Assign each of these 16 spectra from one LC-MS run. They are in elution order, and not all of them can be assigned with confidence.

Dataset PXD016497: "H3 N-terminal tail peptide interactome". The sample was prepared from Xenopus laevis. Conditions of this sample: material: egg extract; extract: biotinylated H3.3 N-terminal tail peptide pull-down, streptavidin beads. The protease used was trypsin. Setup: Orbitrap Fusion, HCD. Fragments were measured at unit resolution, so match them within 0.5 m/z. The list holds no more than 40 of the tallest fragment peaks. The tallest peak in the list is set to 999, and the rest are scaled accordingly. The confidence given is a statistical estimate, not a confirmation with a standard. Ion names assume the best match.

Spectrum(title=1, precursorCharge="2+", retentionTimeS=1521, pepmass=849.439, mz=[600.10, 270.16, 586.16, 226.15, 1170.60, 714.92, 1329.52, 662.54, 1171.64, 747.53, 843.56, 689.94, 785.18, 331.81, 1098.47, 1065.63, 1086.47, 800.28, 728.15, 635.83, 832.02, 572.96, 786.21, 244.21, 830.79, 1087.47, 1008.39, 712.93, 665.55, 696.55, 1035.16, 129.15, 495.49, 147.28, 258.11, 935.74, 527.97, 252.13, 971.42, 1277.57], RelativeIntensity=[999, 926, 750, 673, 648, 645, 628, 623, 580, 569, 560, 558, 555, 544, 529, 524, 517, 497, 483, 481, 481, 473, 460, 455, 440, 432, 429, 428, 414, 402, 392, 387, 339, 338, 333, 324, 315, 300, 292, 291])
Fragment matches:
a2 or y1-H2O	129.15
y2-H2O	226.15
y2	244.21
b3-H2O	252.13
b3	270.16
b12 2+	662.54
y11 2+	665.55
y12 2+	714.92
y8	971.42
y9	1086.47
y9 isotope	1087.47
b10	1098.47
y11	1329.52
Possible sequences:
- GVIVDKDFSHPQMPK (90%)
Modifications: none; Theoretical neutral mass: 1696.8607 Da; Bonds covered: 7 of 14

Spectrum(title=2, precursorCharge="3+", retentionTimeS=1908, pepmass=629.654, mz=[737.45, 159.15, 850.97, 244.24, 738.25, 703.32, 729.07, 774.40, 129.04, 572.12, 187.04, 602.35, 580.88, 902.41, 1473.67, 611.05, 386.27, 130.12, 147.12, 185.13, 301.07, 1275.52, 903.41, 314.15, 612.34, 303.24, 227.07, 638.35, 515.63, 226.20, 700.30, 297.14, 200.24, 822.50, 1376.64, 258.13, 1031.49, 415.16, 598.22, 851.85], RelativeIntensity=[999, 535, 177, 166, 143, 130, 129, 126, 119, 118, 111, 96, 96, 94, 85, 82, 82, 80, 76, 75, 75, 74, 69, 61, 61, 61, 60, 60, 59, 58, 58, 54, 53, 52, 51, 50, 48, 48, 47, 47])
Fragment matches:
y1-H2O	129.04
y1	147.12
a2	159.15
b2	187.04
b3-H2O	226.20
b3-NH3	227.07
b3	244.24
b4	301.07
y2	303.24
a5	386.27
y3-NH3	415.16
y10-H2O 2+ or y10-NH3 2+	572.12
y10 2+	580.88
y5	602.35
b7	612.34
y11 2+	638.35
y6	703.32
y13 2+	737.45
y7	774.40
y15 2+	822.50
y16 2+	850.97
y8	902.41
y8 isotope	903.41
y9	1031.49
y11	1275.52
y12	1376.64
y13	1473.67
Possible sequences:
- SVGGIPTDEEQATGLERK (99%)
Modifications: none; Theoretical neutral mass: 1885.9381 Da; Bonds covered: 14 of 17

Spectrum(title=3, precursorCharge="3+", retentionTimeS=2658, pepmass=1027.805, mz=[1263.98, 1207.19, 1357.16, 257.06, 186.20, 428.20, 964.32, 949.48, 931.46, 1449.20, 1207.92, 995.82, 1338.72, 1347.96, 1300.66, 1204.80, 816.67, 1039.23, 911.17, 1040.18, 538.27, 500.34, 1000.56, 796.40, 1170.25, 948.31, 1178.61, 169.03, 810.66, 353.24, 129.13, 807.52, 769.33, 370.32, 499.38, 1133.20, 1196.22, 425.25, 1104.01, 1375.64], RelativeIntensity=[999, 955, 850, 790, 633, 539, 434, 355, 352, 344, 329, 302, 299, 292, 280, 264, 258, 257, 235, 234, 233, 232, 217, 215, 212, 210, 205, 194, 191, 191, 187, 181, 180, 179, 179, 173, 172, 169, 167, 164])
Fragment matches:
y1-H2O or b3 2+	129.13
b2-NH3	169.03
b2	186.20
b3	257.06
b4-NH3	353.24
b4	370.32
y4	428.20
y5	499.38
b6-H2O	538.27
y14-H2O 2+	807.52
y14 2+	816.67
y17 2+	995.82
y18 2+ or b19-H2O 2+	1039.23
y20 2+	1178.61
y21 2+	1207.19
y22 2+	1263.98
Possible sequences:
- GQAISVLGC(+47.98)QSEKTKEEEEEEDDAPLAK (35%)

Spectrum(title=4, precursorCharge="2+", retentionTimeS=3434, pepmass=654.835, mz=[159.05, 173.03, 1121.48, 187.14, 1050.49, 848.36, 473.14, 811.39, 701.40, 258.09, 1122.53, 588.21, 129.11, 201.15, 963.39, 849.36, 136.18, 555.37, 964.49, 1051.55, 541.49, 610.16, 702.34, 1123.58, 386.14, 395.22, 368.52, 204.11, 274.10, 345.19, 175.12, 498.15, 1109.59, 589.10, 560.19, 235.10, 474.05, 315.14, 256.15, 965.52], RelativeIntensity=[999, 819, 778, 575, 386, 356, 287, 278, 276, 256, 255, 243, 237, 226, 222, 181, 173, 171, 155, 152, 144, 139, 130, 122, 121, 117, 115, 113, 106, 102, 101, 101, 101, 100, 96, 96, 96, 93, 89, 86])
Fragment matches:
a2	159.05
y1	175.12
b2	187.14
b3	258.09
y3 or b4	345.19
y4	473.14
y4 isotope	474.05
y5	588.21
y5 isotope	589.10
y6	701.40
y6 isotope	702.34
y7	848.36
y7 isotope	849.36
y8 or b9	963.39
y9	1050.49
y9 isotope	1051.55
y10	1121.48
y10 isotope	1122.53
Possible sequences:
- SVASDFIDQGIR picked at isotope +1 (99%)
Modifications: none; Theoretical neutral mass: 1306.6517 Da; Bonds covered: 7 of 11

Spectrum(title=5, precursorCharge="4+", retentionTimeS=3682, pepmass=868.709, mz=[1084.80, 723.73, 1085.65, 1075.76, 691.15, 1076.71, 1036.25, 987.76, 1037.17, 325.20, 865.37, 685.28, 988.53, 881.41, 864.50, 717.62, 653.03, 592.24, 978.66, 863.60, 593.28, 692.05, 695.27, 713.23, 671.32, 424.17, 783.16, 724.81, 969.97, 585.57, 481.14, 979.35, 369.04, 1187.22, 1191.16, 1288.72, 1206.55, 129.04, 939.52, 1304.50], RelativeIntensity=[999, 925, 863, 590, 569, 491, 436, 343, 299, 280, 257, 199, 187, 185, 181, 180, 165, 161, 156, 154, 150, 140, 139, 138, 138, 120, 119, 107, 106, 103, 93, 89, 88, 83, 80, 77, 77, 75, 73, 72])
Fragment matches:
y3	369.04
b5-NH3	481.14
y19 3+	691.15
b7-H2O	695.27
b7	713.23
y20 3+	723.73
b9	881.41
b10 or y18-H2O 2+	978.66
y18 2+	987.76
y19 2+	1036.25
y20-H2O 2+	1075.76
y20 2+	1084.80
y22 2+	1191.16
b13	1304.50
Possible sequences:
- QSGPQSQPAPLNVPPPAAPVLGTINDEN(+0.98)RRPPR (15%)
- QSGPQSQPAPLNVPPPAAPVLGTIN(+0.98)DENRRPPR (15%)
- QSGPQSQPAPLNVPPPAAPVLGTINDENR(+0.98)RPPR (5%)

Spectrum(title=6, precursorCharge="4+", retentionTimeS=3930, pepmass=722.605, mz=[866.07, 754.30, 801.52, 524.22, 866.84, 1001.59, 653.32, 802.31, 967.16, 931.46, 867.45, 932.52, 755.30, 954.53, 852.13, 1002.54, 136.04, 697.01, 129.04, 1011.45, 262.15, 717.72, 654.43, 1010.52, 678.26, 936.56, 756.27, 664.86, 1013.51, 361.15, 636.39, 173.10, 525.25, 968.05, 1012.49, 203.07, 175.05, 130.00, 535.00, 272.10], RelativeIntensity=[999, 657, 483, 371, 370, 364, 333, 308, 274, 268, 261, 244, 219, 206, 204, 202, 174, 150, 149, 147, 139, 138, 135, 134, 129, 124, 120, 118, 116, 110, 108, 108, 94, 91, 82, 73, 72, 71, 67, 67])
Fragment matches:
imm. Y	136.04
a2	173.10
y1	175.05
y2	262.15
y3	361.15
y4	524.22
y4 isotope	525.25
y5-NH3	636.39
y5	653.32
y5 isotope	654.43
b11 2+	664.86
y6	754.30
y6 isotope	755.30
b14 2+	801.52
b15 2+	866.07
y7	867.45
b16 2+	931.46
y8-H2O	936.56
y8	954.53
b17 2+	967.16
b18-H2O 2+	1001.59
b18 2+	1010.52
Possible sequences:
- LSELLRYHTSQTGDEMASLTEYVSR picked at isotope +1 (99%)
Modifications: none; Theoretical neutral mass: 2885.3865 Da; Bonds covered: 12 of 24

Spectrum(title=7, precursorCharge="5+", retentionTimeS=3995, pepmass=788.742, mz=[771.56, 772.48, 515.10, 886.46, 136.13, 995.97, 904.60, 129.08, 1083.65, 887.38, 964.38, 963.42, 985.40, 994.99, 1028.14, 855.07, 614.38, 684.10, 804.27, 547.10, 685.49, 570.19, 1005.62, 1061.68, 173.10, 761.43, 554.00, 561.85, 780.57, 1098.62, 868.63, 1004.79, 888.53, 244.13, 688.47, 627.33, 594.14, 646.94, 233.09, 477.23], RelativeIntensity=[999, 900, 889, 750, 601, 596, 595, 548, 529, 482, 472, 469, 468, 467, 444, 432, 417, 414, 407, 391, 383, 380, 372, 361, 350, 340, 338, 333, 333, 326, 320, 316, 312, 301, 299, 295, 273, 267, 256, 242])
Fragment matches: none
Possible sequences: no reliable match

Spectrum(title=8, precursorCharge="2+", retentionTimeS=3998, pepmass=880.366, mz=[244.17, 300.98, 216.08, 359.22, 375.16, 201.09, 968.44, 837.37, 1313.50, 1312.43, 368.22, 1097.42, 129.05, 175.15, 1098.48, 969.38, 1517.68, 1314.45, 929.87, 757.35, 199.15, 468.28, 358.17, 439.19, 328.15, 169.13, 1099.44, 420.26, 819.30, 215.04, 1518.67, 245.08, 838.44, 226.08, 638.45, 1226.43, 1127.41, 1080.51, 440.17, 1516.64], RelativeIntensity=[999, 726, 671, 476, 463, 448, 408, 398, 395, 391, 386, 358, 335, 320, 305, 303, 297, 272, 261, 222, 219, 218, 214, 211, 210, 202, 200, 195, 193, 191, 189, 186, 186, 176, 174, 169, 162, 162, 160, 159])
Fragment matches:
y1	175.15
a2	216.08
b2-H2O	226.08
b2	244.17
b3	300.98
y2-H2O	375.16
a4	420.26
y6-H2O	819.30
y6	837.37
y6 isotope	838.44
y7	968.44
y7 isotope	969.38
y8-NH3	1080.51
y8	1097.42
y8 isotope	1098.48
y10	1312.43
y10 isotope	1313.50
y12	1516.64
Possible sequences:
- NEGFSQEMSLDEW(+31.99)R (80%)

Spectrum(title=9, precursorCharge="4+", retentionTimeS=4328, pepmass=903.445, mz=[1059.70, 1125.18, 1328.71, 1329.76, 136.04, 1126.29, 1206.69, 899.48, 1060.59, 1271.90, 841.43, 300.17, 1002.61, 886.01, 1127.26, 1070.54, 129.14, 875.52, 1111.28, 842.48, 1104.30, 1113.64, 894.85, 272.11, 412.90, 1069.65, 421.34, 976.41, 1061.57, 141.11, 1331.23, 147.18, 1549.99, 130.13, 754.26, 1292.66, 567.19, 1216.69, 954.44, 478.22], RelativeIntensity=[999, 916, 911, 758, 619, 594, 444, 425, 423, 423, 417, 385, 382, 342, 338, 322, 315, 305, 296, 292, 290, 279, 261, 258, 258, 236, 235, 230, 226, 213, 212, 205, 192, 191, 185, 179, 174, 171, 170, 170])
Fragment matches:
y1-H2O	129.14
imm. Y	136.04
y1	147.18
a2	272.11
b2	300.17
y8 2+	478.22
b16 2+	1002.61
b17 2+	1059.70
y9	1070.54
b18 2+	1125.18
b19 2+	1206.69
b21 2+	1328.71
Possible sequences:
- LWLFGYDEQRRPLTVENMYEDISQ(+0.98)DHVKK (30%)
- LWLFGYDEQRRPLTVEN(+0.98)MYEDISQDHVKK (20%)
- LWLFGYDEQRRPLTVENMYEDISQDHVKK picked at isotope +1 (20%)
- LWLFGYDEQ(+0.98)RRPLTVENMYEDISQDHVKK (5%)

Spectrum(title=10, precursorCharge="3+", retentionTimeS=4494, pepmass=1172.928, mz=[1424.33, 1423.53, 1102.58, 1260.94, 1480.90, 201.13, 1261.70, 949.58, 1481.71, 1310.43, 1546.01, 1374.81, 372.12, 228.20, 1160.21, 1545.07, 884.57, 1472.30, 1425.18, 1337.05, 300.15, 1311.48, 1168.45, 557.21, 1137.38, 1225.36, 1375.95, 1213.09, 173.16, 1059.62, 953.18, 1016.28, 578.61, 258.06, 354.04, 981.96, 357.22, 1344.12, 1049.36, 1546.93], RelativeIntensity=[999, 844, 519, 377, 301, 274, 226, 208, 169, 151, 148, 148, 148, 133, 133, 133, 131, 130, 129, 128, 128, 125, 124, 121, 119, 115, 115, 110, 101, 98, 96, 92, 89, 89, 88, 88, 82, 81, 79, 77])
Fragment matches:
a2	173.16
b2	201.13
b3	300.15
y6 2+	372.12
b5	557.21
y15 2+	884.57
y25 3+	949.58
y16 2+	953.18
b10-H2O	1049.36
y19 2+	1102.58
y20 2+	1160.21
y21 2+	1225.36
y22 2+	1260.94
y23 2+	1310.43
y25 2+	1423.53
y26 2+	1480.90
y27 2+	1545.07
Possible sequences:
- SLVQENPEVAMDSIVHMTQ(+0.98)HISPTQRAEIVR (55%)
- SLVQENPEVAMDSIVHMTQHISPTQ(+0.98)RAEIVR (30%)

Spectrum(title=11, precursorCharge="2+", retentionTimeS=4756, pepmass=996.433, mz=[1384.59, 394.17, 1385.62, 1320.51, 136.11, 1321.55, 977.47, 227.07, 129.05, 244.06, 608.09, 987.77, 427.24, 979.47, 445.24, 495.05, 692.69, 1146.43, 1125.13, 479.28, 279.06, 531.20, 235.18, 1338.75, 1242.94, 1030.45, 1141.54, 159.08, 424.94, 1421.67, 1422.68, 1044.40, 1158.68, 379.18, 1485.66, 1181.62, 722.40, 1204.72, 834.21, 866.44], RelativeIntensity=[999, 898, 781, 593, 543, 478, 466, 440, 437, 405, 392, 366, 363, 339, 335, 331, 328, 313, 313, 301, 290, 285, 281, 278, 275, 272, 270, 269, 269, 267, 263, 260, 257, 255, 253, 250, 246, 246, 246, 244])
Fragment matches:
y1-H2O	129.05
y2	244.06
b2	279.06
b3	394.17
b5	608.09
y12 2+	692.69
b7	834.21
precursor-H2O 2+	987.77
b9-H2O	1044.40
y10-NH3	1141.54
y10	1158.68
y12	1384.59
y12 isotope	1385.62
y13	1485.66
Possible sequences:
- YDDITPEDIM(+31.99)SAAMYPK (20%)
- YDDITPEDIMSAAM(+31.99)YPK (15%)

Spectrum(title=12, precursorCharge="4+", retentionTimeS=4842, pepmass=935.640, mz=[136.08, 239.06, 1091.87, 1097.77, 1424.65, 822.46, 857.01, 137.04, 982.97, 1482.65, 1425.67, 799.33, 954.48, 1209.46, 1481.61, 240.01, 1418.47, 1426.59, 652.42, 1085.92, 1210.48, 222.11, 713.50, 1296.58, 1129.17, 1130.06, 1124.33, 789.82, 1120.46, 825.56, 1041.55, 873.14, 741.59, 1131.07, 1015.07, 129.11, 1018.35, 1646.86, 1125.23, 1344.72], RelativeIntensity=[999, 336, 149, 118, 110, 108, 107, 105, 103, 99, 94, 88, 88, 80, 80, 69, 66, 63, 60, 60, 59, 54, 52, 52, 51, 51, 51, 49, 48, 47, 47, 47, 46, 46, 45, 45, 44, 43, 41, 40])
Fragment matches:
imm. Y	136.08
y2	239.06
b6	652.42
b16 2+	741.59
b17 2+	789.82
b7	799.33
y17 2+	857.01
b35 3+	1091.87
b36-H3PO4 3+	1097.77
b12	1209.46
b12 isotope	1210.48
b13	1296.58
b15	1424.65
b15 isotope	1425.67
b16	1481.61
Possible sequences:
- GFGSFRFPAGGQSGAGPS(+79.97)PGAGGGSGGGHFTEEDDDLYG (50%)
- GFGSFRFPAGGQSGAGPSPGAGGGS(+79.97)GGGHFTEEDDDLYG (10%)
- GFGSFRFPAGGQSGAGPSPGAGGGSGGGHFT(+79.97)EEDDDLYG (10%)

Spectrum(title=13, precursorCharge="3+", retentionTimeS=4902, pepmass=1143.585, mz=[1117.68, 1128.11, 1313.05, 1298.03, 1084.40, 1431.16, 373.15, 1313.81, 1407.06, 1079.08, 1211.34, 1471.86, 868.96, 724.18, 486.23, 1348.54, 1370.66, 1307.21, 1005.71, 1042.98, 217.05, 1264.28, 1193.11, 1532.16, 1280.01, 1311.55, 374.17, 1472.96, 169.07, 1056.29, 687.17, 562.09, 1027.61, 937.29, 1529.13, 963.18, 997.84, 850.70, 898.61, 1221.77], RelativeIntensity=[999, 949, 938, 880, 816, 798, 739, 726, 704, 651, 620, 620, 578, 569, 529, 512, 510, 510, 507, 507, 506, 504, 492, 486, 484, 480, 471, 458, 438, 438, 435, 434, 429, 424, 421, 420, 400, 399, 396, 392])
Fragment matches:
a2	217.05
b3	373.15
b4	486.23
y6	687.17
y17 2+	963.18
y24 2+	1313.05
y25 2+	1348.54
y12	1370.66
Possible sequences:
- IMQLMDAGQGESLQVQDLVKQNEALNAQVQK picked at isotope +2 (80%)

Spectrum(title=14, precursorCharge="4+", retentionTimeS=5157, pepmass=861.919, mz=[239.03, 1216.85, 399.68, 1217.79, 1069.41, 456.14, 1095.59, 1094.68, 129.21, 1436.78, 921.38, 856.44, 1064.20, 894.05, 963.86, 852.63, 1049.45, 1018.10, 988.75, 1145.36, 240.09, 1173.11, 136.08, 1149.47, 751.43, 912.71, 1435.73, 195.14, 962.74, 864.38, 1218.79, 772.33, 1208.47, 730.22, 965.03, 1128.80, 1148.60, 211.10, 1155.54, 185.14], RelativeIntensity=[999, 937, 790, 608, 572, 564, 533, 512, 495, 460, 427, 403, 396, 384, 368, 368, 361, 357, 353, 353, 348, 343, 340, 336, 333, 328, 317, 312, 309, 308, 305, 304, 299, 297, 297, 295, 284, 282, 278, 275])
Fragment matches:
a2	211.10
b2	239.03
b7 2+	399.68
b8 2+	456.14
y18 3+ or y12-H2O 2+	730.22
y7	921.38
y8	1049.45
y28 3+	1069.41
y19 2+	1145.36
y9 or b21 2+	1148.60
y21-H2O 2+	1208.47
y25 2+	1436.78
Possible sequences:
- THPVHPELVSGTFLCMDCQSIVKDVEQQFR picked at isotope +1 (90%)
Modifications: none; Theoretical neutral mass: 3442.6472 Da; Bonds covered: 7 of 29

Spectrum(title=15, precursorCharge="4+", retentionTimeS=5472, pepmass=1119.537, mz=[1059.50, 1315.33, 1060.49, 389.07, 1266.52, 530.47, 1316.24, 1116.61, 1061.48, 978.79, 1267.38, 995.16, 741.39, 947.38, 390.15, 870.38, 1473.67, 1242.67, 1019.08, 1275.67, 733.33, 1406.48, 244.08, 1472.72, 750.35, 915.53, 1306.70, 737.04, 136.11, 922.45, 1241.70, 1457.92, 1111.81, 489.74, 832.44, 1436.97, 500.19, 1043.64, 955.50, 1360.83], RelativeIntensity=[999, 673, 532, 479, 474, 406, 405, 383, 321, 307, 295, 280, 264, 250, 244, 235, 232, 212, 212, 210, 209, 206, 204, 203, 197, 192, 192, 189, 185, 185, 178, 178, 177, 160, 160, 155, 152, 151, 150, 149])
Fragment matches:
imm. Y	136.11
b4	500.19
y10 2+	530.47
y13 2+	733.33
b6	741.39
b7	870.38
a8	955.50
y18 2+	995.16
y10	1059.50
y10 isotope	1060.49
y23 2+	1266.52
y24 2+	1315.33
Possible sequences:
- IQEELQELSASMPYQVPTISNKPPSQNPQT(+79.97)PPGAFETGQR (50%)
- IQEELQELSASMPYQVPTIS(+79.97)NKPPSQNPQTPPGAFETGQR (10%)
- IQEELQELSASMPYQVPTISNKPPS(+79.97)QNPQTPPGAFETGQR (5%)
- IQEELQELSASMPYQVPT(+79.97)ISNKPPSQNPQTPPGAFETGQR (5%)

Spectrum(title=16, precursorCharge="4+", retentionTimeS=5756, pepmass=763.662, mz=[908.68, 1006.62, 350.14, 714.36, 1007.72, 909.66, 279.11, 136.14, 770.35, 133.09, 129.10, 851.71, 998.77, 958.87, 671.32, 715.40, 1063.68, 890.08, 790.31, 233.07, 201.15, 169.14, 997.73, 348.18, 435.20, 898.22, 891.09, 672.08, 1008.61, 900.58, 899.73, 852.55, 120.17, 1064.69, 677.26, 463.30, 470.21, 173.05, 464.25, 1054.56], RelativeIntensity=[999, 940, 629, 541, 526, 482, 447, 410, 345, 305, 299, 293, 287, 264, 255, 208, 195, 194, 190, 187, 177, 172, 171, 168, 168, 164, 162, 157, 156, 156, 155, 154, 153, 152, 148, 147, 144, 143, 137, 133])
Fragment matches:
imm. F	120.17
y1-H2O	129.10
imm. Y	136.14
b2	279.11
y3	348.18
b3	350.14
a4	435.20
b4	463.30
y7	770.35
y16 2+	851.71
y17-H2O 2+	899.73
y17 2+	908.68
y9	997.73
y19 2+	1006.62
y20-H2O 2+	1054.56
y20 2+	1063.68
Possible sequences:
- YDAIFDSLNPVNGFLSGDKVKPVLLNSK picked at isotope +1 (90%)
Modifications: none; Theoretical neutral mass: 3049.6124 Da; Bonds covered: 10 of 27